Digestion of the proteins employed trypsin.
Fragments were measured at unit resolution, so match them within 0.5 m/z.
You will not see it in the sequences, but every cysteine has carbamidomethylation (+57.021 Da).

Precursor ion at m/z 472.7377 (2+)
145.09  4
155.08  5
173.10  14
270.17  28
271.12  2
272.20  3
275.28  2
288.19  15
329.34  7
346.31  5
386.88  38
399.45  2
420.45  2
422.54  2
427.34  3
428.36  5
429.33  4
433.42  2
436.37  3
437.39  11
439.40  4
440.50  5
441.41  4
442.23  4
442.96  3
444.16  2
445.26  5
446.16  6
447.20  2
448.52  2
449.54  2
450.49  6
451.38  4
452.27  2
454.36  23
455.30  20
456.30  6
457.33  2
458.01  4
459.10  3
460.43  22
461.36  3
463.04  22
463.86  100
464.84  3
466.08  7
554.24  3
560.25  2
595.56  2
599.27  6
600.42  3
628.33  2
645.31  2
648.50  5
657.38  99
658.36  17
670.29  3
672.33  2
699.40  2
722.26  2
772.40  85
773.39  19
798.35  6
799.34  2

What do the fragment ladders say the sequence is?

With m/z 472.7377 and charge 2+, the precursor has a neutral mass of 943.461 Da.

Stepping through the y ions from the C-terminus, beginning from water plus a proton (19.018):
y2 275.28: +256.26 = a mass that would fit K/Q + K/Q
y3 346.31: +71.03 = A
y4 445.26: +98.95 = V
y5 560.25: +114.99 = D
y6 657.38: +97.13 = P
y7 772.40: +115.02 = D
Step from the final y ion to the whole peptide (MH+): 172.07 = a gap, perhaps A + T, or D + G

In the b series, reading runs from the N-terminus and begins at a proton (1.007):
b2 173.10: +172.09 = a gap, perhaps A + T, or D + G
b3 288.19: +115.09 = D
b(n) 599.27: +311.08 = an unread stretch
b(n) 670.29: +71.02 = A
b(n) 798.35: +128.06 = K/Q
Interval from the last b ion to the full peptide (MH+ less H2O): 128.11 = K/Q

What the steps support is <gap 172.09>DPDVA(K/Q)(K/Q); they leave the rest open.

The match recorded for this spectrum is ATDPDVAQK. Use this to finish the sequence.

The gap of 172.09 is AT, calculated 172.085.
The whole peptide comes to 943.461 Da, against 943.461 measured.

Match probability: 99%
Explained peaks: 145.09 a2, 155.08 b2-H2O, 173.10 b2, 270.17 b3-H2O, 275.28 y2, 288.19 b3, 346.31 y3, 386.88 y7++, 437.39 y8++, 445.26 y4, 463.86 parent-H2O++, 560.25 y5, 599.27 b6, 657.38 y6, 658.36 y6 13C, 670.29 b7, 772.40 y7, 773.39 y7 13C, 798.35 b8, 799.34 b8 13C